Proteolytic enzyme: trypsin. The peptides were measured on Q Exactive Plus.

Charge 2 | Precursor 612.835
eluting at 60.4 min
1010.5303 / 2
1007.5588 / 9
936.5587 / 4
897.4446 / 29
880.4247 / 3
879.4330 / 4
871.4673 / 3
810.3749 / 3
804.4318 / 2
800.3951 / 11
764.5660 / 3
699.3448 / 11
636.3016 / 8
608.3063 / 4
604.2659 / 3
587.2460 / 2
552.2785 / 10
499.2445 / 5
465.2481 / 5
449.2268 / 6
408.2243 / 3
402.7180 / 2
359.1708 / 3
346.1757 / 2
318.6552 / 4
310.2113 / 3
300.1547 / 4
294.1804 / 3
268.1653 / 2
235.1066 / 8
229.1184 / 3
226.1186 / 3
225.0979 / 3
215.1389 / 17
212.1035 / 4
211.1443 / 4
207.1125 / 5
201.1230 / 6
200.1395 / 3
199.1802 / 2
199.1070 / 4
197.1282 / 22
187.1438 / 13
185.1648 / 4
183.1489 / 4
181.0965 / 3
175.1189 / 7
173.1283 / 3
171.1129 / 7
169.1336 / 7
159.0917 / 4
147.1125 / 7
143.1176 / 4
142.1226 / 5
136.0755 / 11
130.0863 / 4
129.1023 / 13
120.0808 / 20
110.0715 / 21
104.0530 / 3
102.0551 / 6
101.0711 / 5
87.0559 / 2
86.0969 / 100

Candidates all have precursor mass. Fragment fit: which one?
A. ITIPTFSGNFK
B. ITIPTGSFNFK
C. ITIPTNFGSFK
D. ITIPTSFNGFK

ITIPTFSGNFK, candidate A. How many b and y ions match? 11 for A, 9 for B, 8 for C and 9 for D.

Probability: 0.99
Interpreted peaks:
86.0969 imm(L/I)
897.4446 y8
197.1282 b2-H2O
120.0808 imm(F)
215.1389 b2
129.1023 y1-H2O
187.1438 a2
699.3448 y6
800.3951 y7
552.2785 y5
235.1066 internal FS
171.1129 internal PT-CO
147.1125 y1
449.2268 y8++
207.1125 internal FS-CO
465.2481 y4
183.1489 internal IP-CO
199.1070 internal PT
211.1443 internal IP
879.4330 y8-H2O
130.0863 y1-NH3
310.2113 b3-H2O
294.1804 y2
408.2243 y3
880.4247 y8-NH3
181.0965 internal PT-H2O
87.0559 imm(N)
346.1757 internal PTF
1010.5303 y9